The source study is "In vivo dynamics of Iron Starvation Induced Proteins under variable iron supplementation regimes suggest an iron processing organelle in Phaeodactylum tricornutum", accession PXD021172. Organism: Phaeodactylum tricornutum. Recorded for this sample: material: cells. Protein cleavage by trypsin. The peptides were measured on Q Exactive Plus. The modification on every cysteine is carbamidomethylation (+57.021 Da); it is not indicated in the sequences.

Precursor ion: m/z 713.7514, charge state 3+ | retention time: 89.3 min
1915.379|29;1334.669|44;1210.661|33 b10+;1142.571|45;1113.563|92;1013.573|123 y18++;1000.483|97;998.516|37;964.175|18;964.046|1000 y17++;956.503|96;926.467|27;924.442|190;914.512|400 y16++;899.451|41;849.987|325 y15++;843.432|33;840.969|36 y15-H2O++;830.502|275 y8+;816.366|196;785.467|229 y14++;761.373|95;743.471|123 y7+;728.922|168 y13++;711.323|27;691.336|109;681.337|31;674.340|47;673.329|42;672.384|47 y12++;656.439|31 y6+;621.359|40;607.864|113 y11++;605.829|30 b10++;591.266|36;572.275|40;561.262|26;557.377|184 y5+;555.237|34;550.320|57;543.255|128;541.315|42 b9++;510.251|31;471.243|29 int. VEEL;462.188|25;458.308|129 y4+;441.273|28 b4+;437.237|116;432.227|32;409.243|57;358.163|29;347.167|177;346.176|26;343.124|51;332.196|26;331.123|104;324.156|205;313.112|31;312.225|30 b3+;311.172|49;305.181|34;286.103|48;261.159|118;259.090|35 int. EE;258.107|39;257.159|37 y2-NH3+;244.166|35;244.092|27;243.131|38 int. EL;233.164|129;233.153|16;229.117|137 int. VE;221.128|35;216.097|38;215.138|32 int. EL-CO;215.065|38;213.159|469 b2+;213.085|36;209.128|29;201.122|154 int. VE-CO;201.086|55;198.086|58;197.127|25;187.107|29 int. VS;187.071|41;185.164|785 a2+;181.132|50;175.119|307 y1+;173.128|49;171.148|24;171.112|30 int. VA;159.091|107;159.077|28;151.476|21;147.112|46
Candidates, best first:
#1 LVVEELLEREVSSVVAIVR (prob. 0.99)
Chemical formula: C95H167N25O30
Share of listed intensity explained: 59%
Bonds covered: 16 of 18
Species: Phaeodactylum tricornutum
Order not shown by the fragments: A16-V18